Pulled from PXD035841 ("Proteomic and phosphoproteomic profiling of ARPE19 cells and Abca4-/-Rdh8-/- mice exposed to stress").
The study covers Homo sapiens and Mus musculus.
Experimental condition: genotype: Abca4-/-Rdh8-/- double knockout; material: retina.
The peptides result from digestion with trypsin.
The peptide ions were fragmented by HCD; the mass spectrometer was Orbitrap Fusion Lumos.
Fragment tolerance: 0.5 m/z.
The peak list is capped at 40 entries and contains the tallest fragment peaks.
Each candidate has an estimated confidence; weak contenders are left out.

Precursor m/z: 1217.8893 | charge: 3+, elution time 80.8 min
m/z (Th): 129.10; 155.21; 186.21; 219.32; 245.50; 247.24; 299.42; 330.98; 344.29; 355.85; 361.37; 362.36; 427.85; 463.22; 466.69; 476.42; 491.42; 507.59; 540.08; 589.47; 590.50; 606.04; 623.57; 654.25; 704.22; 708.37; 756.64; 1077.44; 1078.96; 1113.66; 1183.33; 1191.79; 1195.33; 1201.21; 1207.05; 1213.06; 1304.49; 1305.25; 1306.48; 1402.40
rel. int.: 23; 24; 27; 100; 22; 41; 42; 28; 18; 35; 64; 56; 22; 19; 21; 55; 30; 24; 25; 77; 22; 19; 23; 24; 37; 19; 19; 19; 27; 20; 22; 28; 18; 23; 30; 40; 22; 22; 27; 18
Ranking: {"M[+15.9949]VDEDQDEEEEKDSILGQLQNLQNMDLDTIK": "70%", "M[+15.9949]VDEDQEEEEDKDSILGQIQNLQNMDLDTIK": "20%"}
Another sequence also explains some of the peaks.
Measured neutral mass: 3650.646 Da
Peaks accounted for (top candidate): 361.37 = y_3 | 476.42 = y_4 | 589.47 = y_5 | 1402.40 = y_24^2 | 247.24 = b_2 | 491.42 = b_4 | 219.32 = a_2 | 463.22 = a_4 | 344.29 = y_3-NH3 or b_3-H2O | 590.50 = y_5 13C